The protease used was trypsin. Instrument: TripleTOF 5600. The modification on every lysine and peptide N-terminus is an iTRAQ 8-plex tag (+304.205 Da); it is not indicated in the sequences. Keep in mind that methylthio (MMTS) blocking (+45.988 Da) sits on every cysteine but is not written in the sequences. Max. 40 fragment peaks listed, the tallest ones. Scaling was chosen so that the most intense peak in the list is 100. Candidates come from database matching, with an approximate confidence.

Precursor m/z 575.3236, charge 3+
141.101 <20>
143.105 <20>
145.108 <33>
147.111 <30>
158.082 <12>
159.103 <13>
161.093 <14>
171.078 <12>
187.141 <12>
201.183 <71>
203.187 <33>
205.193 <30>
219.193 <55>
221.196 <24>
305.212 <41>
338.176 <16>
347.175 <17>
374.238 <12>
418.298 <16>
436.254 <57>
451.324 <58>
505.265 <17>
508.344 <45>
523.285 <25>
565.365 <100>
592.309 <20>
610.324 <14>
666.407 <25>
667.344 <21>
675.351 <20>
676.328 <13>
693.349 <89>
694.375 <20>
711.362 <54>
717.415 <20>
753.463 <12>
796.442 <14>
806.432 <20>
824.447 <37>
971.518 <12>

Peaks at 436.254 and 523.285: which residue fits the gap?
Gap of 87.031 observed, consistent with residue mass 87.032 for serine (S).

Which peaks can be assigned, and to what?
y1 451.324, y2 508.344, y3 565.365, y4 666.407, b1 436.254, b2 523.285, b3 610.324, b4 711.362, b5 824.447, b6 971.518, b2-H2O 505.265, b3-H2O 592.309, b4-H2O 693.349, b5-H2O 806.432, intact tag 305.212

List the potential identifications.
MSSTIFSTGGK
Conf.: 0.99
Runners-up: n/a

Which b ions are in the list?
b1, b2, b3, b4, b5 and b6.